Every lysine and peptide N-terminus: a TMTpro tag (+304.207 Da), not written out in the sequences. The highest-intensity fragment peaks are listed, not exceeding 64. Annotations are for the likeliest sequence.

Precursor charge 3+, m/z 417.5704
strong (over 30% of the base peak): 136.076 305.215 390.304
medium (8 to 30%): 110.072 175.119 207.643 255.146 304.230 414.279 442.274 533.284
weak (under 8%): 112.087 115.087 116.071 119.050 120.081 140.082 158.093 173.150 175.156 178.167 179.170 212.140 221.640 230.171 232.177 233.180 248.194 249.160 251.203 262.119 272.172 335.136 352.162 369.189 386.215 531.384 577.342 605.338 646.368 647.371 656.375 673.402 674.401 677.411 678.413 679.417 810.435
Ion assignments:
tag ion	305.215
imm(Y)	136.076
b1	442.274
y1	175.119
y2-NH3	255.146
y4	533.284
imm(H)	110.072
a1	414.279
y2	272.172
imm(F)	120.081
y1-NH3	158.093
b1++	221.640
b2	605.338
y3-NH3	369.189
y5	646.368
a2	577.342
y3	386.215
imm(R-NH3)	112.087
Leading candidate: HYIFNPR - 0.99
PTMs: only the fixed ones
Formula: C53[13C]7H88N14[15N]2O13
Calculated monoisotopic mass: 1249.6892 Da
Precursor error: +0.1 ppm
Taxon: Homo sapiens
Observed mass: 1249.689 Da

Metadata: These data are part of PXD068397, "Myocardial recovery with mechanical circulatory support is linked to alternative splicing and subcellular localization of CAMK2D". The sample was prepared from Homo sapiens. Proteins were digested with trypsin. The mass spectrometer used for acquisition was Q Exactive HF-X. Where isotope peaks gave a fragment's charge, it was converted to its singly charged m/z.